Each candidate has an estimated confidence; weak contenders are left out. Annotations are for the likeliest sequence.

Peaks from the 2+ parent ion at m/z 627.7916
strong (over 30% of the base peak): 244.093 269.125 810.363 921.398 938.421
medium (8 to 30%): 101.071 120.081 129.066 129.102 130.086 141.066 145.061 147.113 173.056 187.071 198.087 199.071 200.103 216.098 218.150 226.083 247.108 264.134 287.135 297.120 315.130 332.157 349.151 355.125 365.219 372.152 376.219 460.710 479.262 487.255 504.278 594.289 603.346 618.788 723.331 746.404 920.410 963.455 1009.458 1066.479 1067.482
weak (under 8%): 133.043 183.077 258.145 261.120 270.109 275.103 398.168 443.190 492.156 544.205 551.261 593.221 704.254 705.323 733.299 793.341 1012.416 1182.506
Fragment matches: 147.113 = y1 | 618.788 = prec-H2O 2+ | 129.102 = y1-H2O | 963.455 = y8 | 101.071 = a1 | 603.346 = y5 | 376.219 = y3 | 504.278 = y4 | 264.134 = a2 | 130.086 = y1-NH3 | 746.404 = y6 | 349.151 = b3 | 487.255 = y4-NH3 | 492.156 = b4-NH3 | 733.299 = b6-H2O | 275.103 = b2-NH3 | 258.145 = y2-NH3 | 133.043 = C(cam) immonium
Suggested sequence: QYGC(cam)E(me)VQTQK (fairly confident, 90%)
Mods: carbamidomethylation on C4 and methylation on E5 | Molecular formula: C52H83N15O19S | Theoretical neutral mass: 1253.5710 Da | Bond coverage: 7 of 9 | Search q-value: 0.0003 | Measured neutral mass: 1253.569 Da

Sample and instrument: Sample organism: Prevotella intermedia ATCC 25611 = DSM 20706. The sample: strain: ATCC 25611. The protease used was trypsin. The instrument in this experiment was Orbitrap Fusion Lumos.